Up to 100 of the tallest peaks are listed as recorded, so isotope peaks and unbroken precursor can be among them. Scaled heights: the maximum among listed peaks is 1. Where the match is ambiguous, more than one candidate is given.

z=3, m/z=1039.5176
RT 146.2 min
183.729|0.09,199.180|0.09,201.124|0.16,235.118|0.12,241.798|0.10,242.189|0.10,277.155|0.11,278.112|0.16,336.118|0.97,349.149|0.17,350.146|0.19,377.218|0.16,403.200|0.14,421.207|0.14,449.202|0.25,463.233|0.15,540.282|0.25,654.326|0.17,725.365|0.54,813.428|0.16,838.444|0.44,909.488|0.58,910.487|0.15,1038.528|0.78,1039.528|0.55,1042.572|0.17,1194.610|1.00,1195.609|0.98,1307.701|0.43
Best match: GDYIMDGNPAPHDILSILGVEALANYMVK
Estimated probability: 0.90
Mass error: -1.6 ppm | Matched intensity: 75% | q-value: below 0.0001 | Protein: DNA-directed RNA polymerase subunit beta' (rpoC, Q5LMQ6) | Residues: 1202-1230 | Organism: Ruegeria pomeroyi
Fragment matches:
y11	1194.61
y11 13C	1195.61
b3	336.12
y8	909.49
y6	725.37
y7	838.44
y12	1307.70
y4	540.28
b4	449.20
int PHD	350.15
int ANY	349.15
y5	654.33
int LS	201.12
y3	377.22
int NY	278.11
y8 13C	910.49
a4	421.21
int PH	235.12
int YI	277.16

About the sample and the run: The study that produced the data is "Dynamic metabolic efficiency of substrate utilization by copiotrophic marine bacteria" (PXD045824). The study's record names Alteromonas macleodii and Ruegeria pomeroyi DSS-3. Recorded for this sample: strain: DSS-3; material: cells; medium: acetate. The digestion used trypsin. Mass spectrometer: Orbitrap Fusion.